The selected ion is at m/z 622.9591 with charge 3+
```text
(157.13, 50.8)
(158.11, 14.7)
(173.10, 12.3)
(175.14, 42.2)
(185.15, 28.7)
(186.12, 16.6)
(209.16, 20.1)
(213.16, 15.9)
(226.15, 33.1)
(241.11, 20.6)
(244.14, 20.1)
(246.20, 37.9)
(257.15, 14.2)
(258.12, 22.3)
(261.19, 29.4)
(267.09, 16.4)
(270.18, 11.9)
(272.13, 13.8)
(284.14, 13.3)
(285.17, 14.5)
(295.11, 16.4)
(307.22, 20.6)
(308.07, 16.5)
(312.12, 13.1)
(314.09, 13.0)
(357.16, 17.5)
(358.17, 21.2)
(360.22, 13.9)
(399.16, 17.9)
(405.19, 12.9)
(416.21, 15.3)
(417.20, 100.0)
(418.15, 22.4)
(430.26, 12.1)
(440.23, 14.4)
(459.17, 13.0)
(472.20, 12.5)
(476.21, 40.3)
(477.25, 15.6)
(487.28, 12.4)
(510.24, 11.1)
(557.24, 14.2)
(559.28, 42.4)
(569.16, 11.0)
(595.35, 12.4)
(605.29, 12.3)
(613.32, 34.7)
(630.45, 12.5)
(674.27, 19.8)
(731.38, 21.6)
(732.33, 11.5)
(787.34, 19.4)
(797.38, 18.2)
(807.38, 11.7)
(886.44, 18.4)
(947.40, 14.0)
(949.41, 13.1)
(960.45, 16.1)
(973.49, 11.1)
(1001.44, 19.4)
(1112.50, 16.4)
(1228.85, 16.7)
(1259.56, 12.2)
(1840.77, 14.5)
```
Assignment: [Carbamyl]-EQGLHFYAAGHHATER
Certainty: 90%
PTMs: carbamylation on the N-terminus
Elemental formula: C81H115N27O25
Theoretical neutral mass: 1865.8557 Da
Precursor mass error: -0.1 ppm
Protein match: GTP cyclohydrolase 1 type 2 homolog (ybgI, P0AFP8)
Position in protein: 205-220
Observed mass: 1865.855 Da
Order not fixed by the main ion series: Q2-G3, L4-H5, T14-E15
Marked peaks: y1-H2O (157.13) | b10++ (559.28) | y1 (175.14) | y4 (476.21) | y5 (613.32) | b3 (358.17) | y5++ (307.22) | y10 (1112.50) | y4 13C (477.25) | y10++ (557.24) | b2-NH3 (284.14) | y9 (949.41) | y3 (405.19) | y11++ (630.45) | y5-H2O (595.35) | b1 (173.10) | y11 (1259.56) | y7 (807.38)

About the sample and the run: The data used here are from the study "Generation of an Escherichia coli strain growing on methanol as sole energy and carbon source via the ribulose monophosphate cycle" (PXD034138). The specimen is from Escherichia coli. Recorded for this sample: material: cells. Proteins were cut into peptides with trypsin. MS instrument: Orbitrap Fusion Lumos. MS2 resolution: low (0.5 m/z tolerance).